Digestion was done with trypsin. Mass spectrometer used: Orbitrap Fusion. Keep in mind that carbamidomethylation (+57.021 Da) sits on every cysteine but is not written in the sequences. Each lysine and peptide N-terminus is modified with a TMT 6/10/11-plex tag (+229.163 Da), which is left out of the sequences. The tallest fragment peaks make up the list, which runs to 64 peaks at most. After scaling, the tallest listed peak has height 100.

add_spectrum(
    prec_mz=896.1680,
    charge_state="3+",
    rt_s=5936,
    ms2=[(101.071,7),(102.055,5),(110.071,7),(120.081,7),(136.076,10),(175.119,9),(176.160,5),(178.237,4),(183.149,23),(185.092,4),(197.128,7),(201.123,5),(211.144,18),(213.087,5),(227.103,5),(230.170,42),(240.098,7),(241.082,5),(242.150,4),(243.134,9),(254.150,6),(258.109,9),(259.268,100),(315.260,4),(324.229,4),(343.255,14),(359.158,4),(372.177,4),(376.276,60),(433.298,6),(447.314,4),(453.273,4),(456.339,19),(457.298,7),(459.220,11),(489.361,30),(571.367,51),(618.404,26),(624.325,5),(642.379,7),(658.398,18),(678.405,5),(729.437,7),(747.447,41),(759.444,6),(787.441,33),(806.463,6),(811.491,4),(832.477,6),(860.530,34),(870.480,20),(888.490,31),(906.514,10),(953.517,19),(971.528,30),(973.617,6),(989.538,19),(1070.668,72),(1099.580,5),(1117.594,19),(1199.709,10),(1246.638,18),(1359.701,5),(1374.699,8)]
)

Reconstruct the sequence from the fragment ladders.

The 3+ precursor ion, m/z 896.1680, has neutral mass 2685.482 Da.

y series, read from the C-terminus, starting from water plus a proton (19.018):
y1 376.276: +357.258 = K(+229.16)
y2 489.361: +113.085 = L/I
y3 618.404: +129.043 = E
y4 747.447: +129.043 = E
y5 860.530: +113.083 = L/I
y6 973.617: +113.087 = L/I
y7 1070.668: +97.051 = P
y8 1199.709: +129.041 = E
The whole peptide (MH+) lies 1486.78 above the last y ion, matching a gap that this step does not resolve

Beginning at a proton (1.007), read the b ions from the N-terminus:
b1 343.255: +342.248 = L/I with the terminal +229.16
b2 456.339: +113.084 = L/I
b3 571.367: +115.028 = possibly D
b4 658.398: +87.031 = S
b5 787.441: +129.043 = E
b6 888.490: +101.049 = T
b7 989.538: +101.048 = T
b8 1117.594: +128.056 = Q
b9 1246.638: +129.044 = E
b10 1374.699: +128.061 = Q

b 1374.699 plus y 1199.709 differs from the neutral mass plus two protons by 113.09 = L/I

What the steps support is LL<115.028>SETTQEQLEPLLEELK; they leave the rest open. I and L are not distinguished.

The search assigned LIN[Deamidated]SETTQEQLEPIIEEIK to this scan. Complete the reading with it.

Gap 115.028 -> N[Deamidated] (115.027)
Total: 2685.473 Da calculated, 2685.482 Da from the precursor.

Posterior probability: 99%
Annotated peaks: 376.276 y(1), 489.361 y(2), 618.404 y(3), 747.447 y(4), 860.530 y(5), 973.617 y(6), 1070.668 y(7), 1199.709 y(8), 343.255 b(1), 456.339 b(2), 571.367 b(3), 658.398 b(4), 787.441 b(5), 888.490 b(6), 989.538 b(7), 1117.594 b(8), 1246.638 b(9), 1374.699 b(10), 729.437 y(4)-H2O, 870.480 b(6)-H2O, 971.528 b(7)-H2O, 1099.580 b(8)-H2O, 315.260 a(1), 759.444 a(5), 183.149 int PI-CO, 211.144 int PI, 227.103 int EP, 240.098 int QE-H2O, 242.150 int QL, 243.134 int LE, 258.109 int QE, 324.229 int PII, 359.158 int TQE, 372.177 int IEE, 453.273 int LEPI, 101.071 immonium Q, 102.055 immonium E, 230.170 tag ion